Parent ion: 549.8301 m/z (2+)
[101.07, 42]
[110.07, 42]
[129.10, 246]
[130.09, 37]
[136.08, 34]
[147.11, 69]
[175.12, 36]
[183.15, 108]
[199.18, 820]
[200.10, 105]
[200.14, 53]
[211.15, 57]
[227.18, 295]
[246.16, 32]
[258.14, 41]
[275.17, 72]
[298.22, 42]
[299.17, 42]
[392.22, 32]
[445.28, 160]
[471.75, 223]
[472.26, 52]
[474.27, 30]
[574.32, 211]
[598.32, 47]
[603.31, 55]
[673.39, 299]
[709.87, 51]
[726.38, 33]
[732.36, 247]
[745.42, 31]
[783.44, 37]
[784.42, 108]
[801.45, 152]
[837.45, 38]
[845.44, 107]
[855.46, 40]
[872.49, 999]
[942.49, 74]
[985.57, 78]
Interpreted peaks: 147.11 is y(1), 275.17 is y(2), 445.28 is y(4), 574.32 is y(5), 673.39 is y(6), 801.45 is y(7), 872.49 is y(8), 985.57 is y(9), 227.18 is b(2), 298.22 is b(3), 129.10 is y(1)-H2O, 130.09 is y(1)-NH3, 258.14 is y(2)-NH3, 783.44 is y(7)-H2O, 784.42 is y(7)-NH3, 392.22 is y(7)-H2O²⁺, 855.46 is y(8)-NH3, 199.18 is a(2), 200.10 is AQ internal, 299.17 is AQV internal, 101.07 is imm. Q
Hits:
- LIAQVEGLQK (0.99)
Formula: C49H87N13O15
Intensity explained: 74%
Backbone bonds with an ion: 8 of 9
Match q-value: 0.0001
From protein: TPR repeat region circular profile (DEACI_0401, A0A8S0WL19)
Location: 202-211
Taxon: Acididesulfobacillus acetoxydans
Observed mass: 1097.646 Da
Order not fixed by the main ion series: G7-L8
Looks chimeric with: GVPLEEVEAR, charge 2, m/z 549.80; its peaks: 175.12 is y(1), 246.16 is y(2), 474.27 is y(4), 603.31 is y(5), 732.36 is y(6), 845.44 is y(7), 942.49 is y(8)

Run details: Origin (species): Acididesulfobacillus acetoxydans. The sample: strain: DSM 29876; material: cells; medium: anoxic basal medium with glycerol and yeast extract; time: mid-exponential phase; treatment: nitrate as electron acceptor (20 mM nitrate). Protein digestion was performed with trypsin. The instrument was Orbitrap Exploris 480, and the fragmentation method was HCD.